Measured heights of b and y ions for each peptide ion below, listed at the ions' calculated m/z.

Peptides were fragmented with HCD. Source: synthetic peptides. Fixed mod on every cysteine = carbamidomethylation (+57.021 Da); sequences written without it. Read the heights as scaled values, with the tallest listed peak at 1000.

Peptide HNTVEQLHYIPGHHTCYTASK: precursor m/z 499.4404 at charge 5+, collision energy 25
	147.11|384 <y1>
	234.14|112 <y2>
	252.11|97 <b2>
	305.18|299 <y3>
	353.16|507 <b3>
	406.23|371 <y4>
	420.19|265 <y11³⁺>
	452.23|100 <b4>
	480.24|104 <b8²⁺>
	555.27|70 <b14³⁺>
	561.77|341 <b9²⁺>
	569.29|114 <y5>
	581.26|234 <y10²⁺>
	581.27|234 <b5>
	618.31|310 <b10²⁺>
	629.79|554 <y11²⁺>
	638.31|249 <y16³⁺>
	642.30|622 <b16³⁺>
	681.32|1000 <y17³⁺>
	696.66|211 <b17³⁺>

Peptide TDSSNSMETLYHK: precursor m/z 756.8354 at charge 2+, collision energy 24
	147.11|185 <y1>
	217.08|294 <b2>
	284.17|224 <y2>
	447.24|305 <y3>
	560.32|108 <y4>
	561.77|123 <y9²⁺>
	605.28|89 <y10²⁺>
	648.80|1000 <y11²⁺>
	661.37|234 <y5>
	706.31|185 <y12²⁺>
	790.41|264 <y6>
	921.45|366 <y7>
	1008.48|327 <y8>
	1122.52|432 <y9>
	1209.56|159 <y10>
	1296.59|264 <y11>
	1366.56|163 <b12>

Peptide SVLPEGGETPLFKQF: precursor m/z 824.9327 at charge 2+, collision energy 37
	166.09|93 <y1>
	187.11|1000 <b2>
	294.14|198 <y2>
	300.19|72 <b3>
	422.24|329 <y3>
	569.31|134 <y4>
	675.34|41 <y12²⁺>
	682.39|17 <y5>
	769.37|9 <b8>
	779.45|292 <y6>
	880.49|57 <y7>
	1066.56|14 <y9>
	1123.58|75 <y10>
	1252.62|45 <y11>
	1349.67|111 <y12>
	1462.76|9 <y13>

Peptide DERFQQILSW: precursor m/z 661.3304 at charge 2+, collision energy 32
	205.10|791 <y1>
	292.13|1000 <y2>
	338.66|66 <b5²⁺>
	401.18|36 <b3>
	402.69|195 <b6²⁺>
	405.21|48 <y3>
	459.23|90 <b7²⁺>
	548.25|43 <b4>
	559.29|26 <b9²⁺>
	676.30|189 <b5>
	804.36|783 <b6>
	917.45|795 <b7>
	1030.53|855 <b8>
	1117.56|401 <b9>

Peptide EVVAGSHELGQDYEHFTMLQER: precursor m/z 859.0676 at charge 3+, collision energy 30
	175.12|293 <y1>
	229.12|1000 <b2>
	304.16|87 <y2>
	328.19|392 <b3>
	399.22|77 <b4>
	432.22|146 <y3>
	531.26|548 <y8²⁺>
	543.28|46 <b6>
	545.30|219 <y4>
	595.78|63 <y9²⁺>
	676.34|322 <y5>
	677.32|200 <y10²⁺>
	734.83|66 <y11²⁺>
	777.39|950 <y6>
	809.38|154 <b8>
	826.37|176 <b15²⁺>
	827.37|374 <y13²⁺>
	883.91|266 <y14²⁺>
	922.46|86 <b9>
	924.46|872 <y7>
	948.43|315 <y15²⁺>
	950.43|54 <b17²⁺>
	1016.96|354 <y16²⁺>
	1060.48|193 <y17²⁺>
	1061.52|491 <y8>
	1088.99|451 <y18²⁺>
	1124.51|582 <y19²⁺>
	1174.04|265 <y20²⁺>
	1190.56|139 <y9>
	1222.57|208 <b12>
	1223.58|108 <y21²⁺>
	1353.63|97 <y10>
	1385.63|59 <b13>
	1514.68|149 <b14>

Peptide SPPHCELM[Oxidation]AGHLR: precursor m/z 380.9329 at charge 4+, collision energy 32
	175.12|323 <y1>
	185.09|173 <b2>
	210.11|16 <b4²⁺>
	213.13|211 <y3²⁺>
	241.65|145 <y4²⁺>
	277.16|152 <y5²⁺>
	288.20|312 <y2>
	350.68|96 <y6²⁺>
	368.18|46 <y9³⁺>
	407.22|57 <y7²⁺>
	411.18|21 <b7²⁺>
	413.86|175 <y10³⁺>
	419.20|36 <b4>
	425.26|344 <y3>
	446.21|135 <y11³⁺>
	482.28|748 <y4>
	551.76|86 <y9²⁺>
	553.32|1000 <y5>
	620.29|100 <y10²⁺>
	700.36|158 <y6>
	813.44|68 <y7>
	942.48|25 <y8>
	1102.51|35 <y9>

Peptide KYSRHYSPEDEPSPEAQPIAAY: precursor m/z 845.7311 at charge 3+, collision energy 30
	182.08|347 <y1>
	253.12|172 <y2>
	534.29|158 <y5>
	632.29|48 <b10²⁺>
	696.81|61 <b11²⁺>
	788.85|284 <b13²⁺>
	837.38|91 <b14²⁺>
	901.90|288 <b15²⁺>
	922.45|72 <b7>
	937.42|211 <b16²⁺>
	1001.45|1000 <b17²⁺>
	1049.98|46 <b18²⁺>
	1106.52|80 <b19²⁺>
	1142.04|98 <b20²⁺>
	1177.56|50 <b21²⁺>
	1263.58|58 <b10>

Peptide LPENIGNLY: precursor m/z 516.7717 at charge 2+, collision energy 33
	182.08|1000 <y1>
	211.14|47 <b2>
	295.17|137 <y2>
	454.23|351 <b4>
	567.31|245 <b5>
	624.34|142 <b6>
	693.36|118 <y6>
	738.38|610 <b7>
	851.46|127 <b8>

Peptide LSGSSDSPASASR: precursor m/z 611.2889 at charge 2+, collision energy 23
	175.12|45 <y1>
	201.12|475 <b2>
	258.14|51 <b3>
	262.15|135 <y2>
	294.66|6 <y6²⁺>
	333.19|102 <y3>
	345.18|271 <b4>
	420.22|141 <y4>
	432.21|98 <b5>
	439.20|40 <y9²⁺>
	482.72|65 <y10²⁺>
	491.26|50 <y5>
	511.23|631 <y11²⁺>
	547.24|279 <b6>
	554.75|708 <y12²⁺>
	588.31|1000 <y6>
	634.27|229 <b7>
	675.34|641 <y7>
	731.32|9 <b8>
	790.37|493 <y8>
	802.36|48 <b9>
	877.40|654 <y9>
	889.39|40 <b10>
	960.43|53 <b11>
	964.43|213 <y10>
	1021.45|761 <y11>
	1047.46|20 <b12>
	1108.49|233 <y12>

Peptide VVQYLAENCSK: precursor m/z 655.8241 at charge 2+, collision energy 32
	147.11|45 <y1>
	199.14|385 <b2>
	234.14|82 <y2>
	327.20|506 <b3>
	354.65|10 <y6²⁺>
	394.18|200 <y3>
	411.19|34 <y7²⁺>
	490.27|103 <b4>
	492.73|8 <y8²⁺>
	508.22|409 <y4>
	556.76|8 <y9²⁺>
	603.35|14 <b5>
	606.29|5 <y10²⁺>
	637.26|391 <y5>
	674.39|7 <b6>
	708.30|1000 <y6>
	821.38|640 <y7>
	984.45|624 <y8>
	1112.50|191 <y9>
	1211.57|28 <y10>

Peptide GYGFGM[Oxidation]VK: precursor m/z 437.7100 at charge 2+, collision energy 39
	147.11|927 <y1>
	221.09|845 <b2>
	246.18|1000 <y2>
	278.11|183 <b3>
	299.16|44 <y5²⁺>
	393.22|182 <y3>
	450.24|777 <y4>
	597.31|191 <y5>
	654.33|742 <y6>

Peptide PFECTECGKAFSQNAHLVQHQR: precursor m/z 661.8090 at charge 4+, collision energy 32
	175.12|210 <y1>
	245.13|579 <b2>
	374.17|267 <b3>
	440.24|229 <y3>
	459.26|317 <y7²⁺>
	568.30|496 <y4>
	574.30|160 <y15³⁺>
	622.26|273 <b16³⁺>
	659.34|400 <y11²⁺>
	667.36|845 <y5>
	704.34|266 <y18³⁺>
	732.88|531 <y12²⁺>
	757.69|612 <y19³⁺>
	768.39|1000 <y13²⁺>
	780.45|840 <y6>
	800.70|917 <y20³⁺>
	832.44|248 <y14²⁺>
	849.73|954 <y21³⁺>
	860.95|386 <y15²⁺>
	917.51|321 <y7>
	940.97|434 <y16²⁺>
	1056.01|287 <y18²⁺>

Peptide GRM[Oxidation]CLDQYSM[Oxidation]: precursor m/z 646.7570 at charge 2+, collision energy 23
	166.05|641 <y1>
	253.09|967 <y2>
	416.15|310 <y3>
	439.19|38 <b7²⁺>
	520.72|82 <b8²⁺>
	521.20|62 <b4>
	544.21|87 <y4>
	564.23|128 <b9²⁺>
	634.28|211 <b5>
	659.23|113 <y5>
	749.31|230 <b6>
	877.37|476 <b7>
	1040.43|1000 <b8>
	1127.46|520 <b9>

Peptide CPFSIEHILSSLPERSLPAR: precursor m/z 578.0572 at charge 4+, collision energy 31
	175.12|47 <y1>
	258.09|139 <b2>
	343.21|12 <y3>
	350.22|37 <y6²⁺>
	405.16|39 <b3>
	436.19|508 <b7²⁺>
	463.26|28 <y8²⁺>
	492.19|22 <b4>
	492.73|143 <b8²⁺>
	519.81|12 <y9²⁺>
	525.97|126 <y14³⁺>
	543.32|11 <y5>
	549.28|48 <b9²⁺>
	563.32|76 <y10²⁺>
	568.98|27 <y15³⁺>
	605.28|13 <b5>
	606.68|16 <y16³⁺>
	606.84|388 <y11²⁺>
	635.69|99 <y17³⁺>
	656.34|17 <b17³⁺>
	663.38|1000 <y12²⁺>
	684.71|347 <y18³⁺>
	688.69|38 <b18³⁺>
	719.92|359 <y13²⁺>
	734.32|101 <b6>
	788.45|105 <y14²⁺>
	852.97|66 <y15²⁺>
	871.38|59 <b7>
	909.52|30 <y16²⁺>
	953.03|41 <y17²⁺>
	984.46|10 <b8>